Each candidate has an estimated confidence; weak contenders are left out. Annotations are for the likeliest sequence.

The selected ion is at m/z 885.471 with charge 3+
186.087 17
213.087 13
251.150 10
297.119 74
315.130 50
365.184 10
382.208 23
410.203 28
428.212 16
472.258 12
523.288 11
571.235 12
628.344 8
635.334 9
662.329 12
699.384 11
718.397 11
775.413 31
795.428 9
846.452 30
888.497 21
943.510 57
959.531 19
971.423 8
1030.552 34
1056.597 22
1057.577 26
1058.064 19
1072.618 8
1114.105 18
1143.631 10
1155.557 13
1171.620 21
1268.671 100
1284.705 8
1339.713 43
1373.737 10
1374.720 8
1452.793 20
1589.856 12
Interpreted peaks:
- y6, 718.397
- y7 +Q, 846.452
- y8 +P, 943.510
- y8++, 472.258
- y9 +L, 1056.597
- y10 +D, 1171.620
- y11 +P, 1268.671
- y12 +A, 1339.713
- y13 +L, 1452.793
- y14 +H, 1589.856
- y14++, 795.428
- y19++, 1114.105
- b3 +EGQ, 315.130
- b4 +I, 428.212
- b3-H2O, 297.119
- b4-H2O, 410.203
- b5-H2O, 523.288
- internal GQ, 186.087
- internal PD, 213.087
- internal LH, 251.150
- internal PQTED, 571.235
Top candidate: EGQILFTYLHLAPDLPQTEDLIK, 99%
Modified residues: none | Molecular formula: C123H192N28O37 | Theoretical neutral mass: 2653.4003 Da | Explained intensity: 67% | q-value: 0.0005 | Measured neutral mass: 2653.391 Da

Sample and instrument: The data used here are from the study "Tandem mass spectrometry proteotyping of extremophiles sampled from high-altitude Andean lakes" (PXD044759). Conditions of this sample: organism: unclassified Chromatiaceae bacterium; strain: isolate SS13; material: cells. Proteolysis: trypsin. Mass spectrometer used: Q Exactive HF.